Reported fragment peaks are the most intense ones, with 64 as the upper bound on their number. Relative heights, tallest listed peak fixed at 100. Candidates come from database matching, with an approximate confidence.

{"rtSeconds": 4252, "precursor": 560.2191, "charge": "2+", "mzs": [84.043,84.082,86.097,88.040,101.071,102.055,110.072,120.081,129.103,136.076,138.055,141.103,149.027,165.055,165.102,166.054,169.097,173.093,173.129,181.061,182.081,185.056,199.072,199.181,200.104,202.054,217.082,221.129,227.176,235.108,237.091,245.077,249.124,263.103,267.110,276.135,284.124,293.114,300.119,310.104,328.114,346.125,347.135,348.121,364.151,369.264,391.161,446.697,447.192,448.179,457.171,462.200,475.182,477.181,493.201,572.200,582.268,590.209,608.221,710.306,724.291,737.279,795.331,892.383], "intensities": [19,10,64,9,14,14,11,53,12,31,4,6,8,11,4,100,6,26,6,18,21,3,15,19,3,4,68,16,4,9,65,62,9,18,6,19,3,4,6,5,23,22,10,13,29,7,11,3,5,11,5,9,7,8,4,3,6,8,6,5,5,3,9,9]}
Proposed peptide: DETFDFQAM(+15.99), probability 0.99
Calculated mass: 1118.4226 Da; Mass error: +0.9 ppm; Intensity explained: 63%; Bonds covered: 5 of 8; Protein's organism: Homo sapiens; Measured neutral mass: 1118.424 Da
Annotation: 166.054: y1, 237.091: y2, 245.077: b2, 346.125: b3, 608.221: b5, 173.093: y2-CH4SO, 348.121: y3-NH3, 328.114: b3-H2O, 475.182: b4-H2O, 590.209: b5-H2O, 737.279: b6-H2O, 88.040: a1, 217.082: a2, 200.104: internal QA, 221.129: internal TF-CO, 235.108: internal FD-CO, 249.124: internal TF, 263.103: internal FD, 276.135: internal FQ, 364.151: internal TFD, 391.161: internal DFQ, 462.200: internal DFQA, 84.043: immonium E-H2O, 101.071: immonium Q, 102.055: immonium E, 120.081: immonium F

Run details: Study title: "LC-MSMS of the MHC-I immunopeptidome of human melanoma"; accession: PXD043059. The sample analysed here came from Homo sapiens. Sample conditions: extract: MHC class I immunoprecipitated peptides. The experiment did not involve protease digestion of the sample. MS/MS acquired on orbitrap.